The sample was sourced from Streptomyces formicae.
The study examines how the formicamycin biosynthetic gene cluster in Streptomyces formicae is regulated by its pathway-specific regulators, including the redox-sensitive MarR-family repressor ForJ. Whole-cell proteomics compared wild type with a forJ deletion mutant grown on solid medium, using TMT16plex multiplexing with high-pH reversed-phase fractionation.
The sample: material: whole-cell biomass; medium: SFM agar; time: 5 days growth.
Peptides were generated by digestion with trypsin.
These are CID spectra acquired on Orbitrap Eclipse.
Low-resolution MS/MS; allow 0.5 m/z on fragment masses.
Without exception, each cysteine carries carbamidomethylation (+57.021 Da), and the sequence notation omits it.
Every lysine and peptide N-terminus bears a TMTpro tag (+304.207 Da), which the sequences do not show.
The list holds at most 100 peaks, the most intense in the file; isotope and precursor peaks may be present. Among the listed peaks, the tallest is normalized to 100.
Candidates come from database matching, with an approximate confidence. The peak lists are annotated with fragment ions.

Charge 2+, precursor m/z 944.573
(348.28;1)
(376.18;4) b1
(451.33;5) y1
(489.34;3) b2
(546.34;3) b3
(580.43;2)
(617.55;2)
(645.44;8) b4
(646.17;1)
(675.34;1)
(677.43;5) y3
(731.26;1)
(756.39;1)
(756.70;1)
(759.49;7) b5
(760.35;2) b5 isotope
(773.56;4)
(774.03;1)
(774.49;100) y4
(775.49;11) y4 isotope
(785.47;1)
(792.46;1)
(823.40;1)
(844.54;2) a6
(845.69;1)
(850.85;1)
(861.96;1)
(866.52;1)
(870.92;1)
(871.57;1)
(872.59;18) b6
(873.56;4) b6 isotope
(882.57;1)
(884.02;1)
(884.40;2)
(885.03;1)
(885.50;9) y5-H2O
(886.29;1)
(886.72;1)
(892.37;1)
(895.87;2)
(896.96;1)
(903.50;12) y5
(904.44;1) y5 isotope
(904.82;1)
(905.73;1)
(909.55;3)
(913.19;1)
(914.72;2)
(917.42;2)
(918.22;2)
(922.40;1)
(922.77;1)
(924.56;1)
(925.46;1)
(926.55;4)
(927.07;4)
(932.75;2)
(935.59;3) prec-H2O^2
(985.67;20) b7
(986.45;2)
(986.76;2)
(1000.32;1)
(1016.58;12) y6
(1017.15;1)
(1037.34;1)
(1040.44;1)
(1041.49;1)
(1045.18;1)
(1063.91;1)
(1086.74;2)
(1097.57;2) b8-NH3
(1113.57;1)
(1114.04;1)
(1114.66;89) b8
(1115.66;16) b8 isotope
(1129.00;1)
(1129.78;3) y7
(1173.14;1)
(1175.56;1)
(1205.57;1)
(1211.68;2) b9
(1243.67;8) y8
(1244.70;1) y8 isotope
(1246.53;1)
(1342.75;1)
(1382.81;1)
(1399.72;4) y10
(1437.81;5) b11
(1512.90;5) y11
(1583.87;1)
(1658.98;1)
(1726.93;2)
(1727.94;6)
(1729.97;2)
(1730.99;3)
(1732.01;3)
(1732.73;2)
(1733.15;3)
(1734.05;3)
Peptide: ALGVNIIEPPEK
How sure: 99%
Competing matches: none
PTMs: only the fixed ones; Molecular formula: C74[13C]14H148N16[15N]4O24; Calculated mass: 1887.1326 Da; Matched intensity: 77%; Bond coverage: 10 of 11; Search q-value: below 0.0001; Residues the ladder does not order: P10-E11